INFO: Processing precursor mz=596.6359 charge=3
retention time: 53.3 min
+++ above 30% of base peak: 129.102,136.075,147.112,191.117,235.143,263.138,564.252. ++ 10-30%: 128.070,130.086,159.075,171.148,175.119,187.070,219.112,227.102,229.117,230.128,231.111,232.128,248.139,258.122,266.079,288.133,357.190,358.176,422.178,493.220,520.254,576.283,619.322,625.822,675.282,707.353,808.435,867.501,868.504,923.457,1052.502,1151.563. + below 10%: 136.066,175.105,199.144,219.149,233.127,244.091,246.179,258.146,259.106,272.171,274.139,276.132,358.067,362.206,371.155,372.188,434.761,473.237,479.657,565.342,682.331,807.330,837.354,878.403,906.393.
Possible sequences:
1) QFVYVVEDQDRYVK	near certain, 99%
Modifications: none
Molecular formula: C82H122N20O25
Share of listed intensity explained: 44%
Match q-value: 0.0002
From protein: Putative Acriflavine resistance protein A (NITMOv2_2411, A0A0K2GCZ0)
Residues: 338-351
Taxon: Nitrospira moscoviensis
Measured neutral mass: 1786.886 Da
Fragment ions:
- y1+, 147.112
- y2+, 246.179
- y4+, 565.342
- y6+, 808.435
- y7+, 923.457
- y8+, 1052.502
- y9+, 1151.563
- y9++, 576.283
- y10++, 625.822
- y11++, 707.353
- b2+, 276.132
- y1-H2O+, 129.102
- y1-NH3+, 130.086
- b2-H2O+, 258.122
- b2-NH3+, 259.106
- b3-H2O+, 357.190
- b3-NH3+, 358.176
- b4-H2O+, 520.254
- b5-H2O+, 619.322
- a2+, 248.139
- VYV internal, 362.206
- immonium Y, 136.075

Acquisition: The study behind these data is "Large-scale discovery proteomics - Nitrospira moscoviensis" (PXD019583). Sample source (organism): Nitrospira moscoviensis. Sample details: run type: fraction series; strain: M-1; genome: NZ_CP011801.1; material: cells; medium: NOB mineral salts medium with nitrite; setting: membrane bioreactor, steady state; extract: soluble protein fraction, high pH reversed-phase fractionated; fraction: high pH fraction 3. Proteins were digested with trypsin. Tandem mass spectra were obtained on Q Exactive.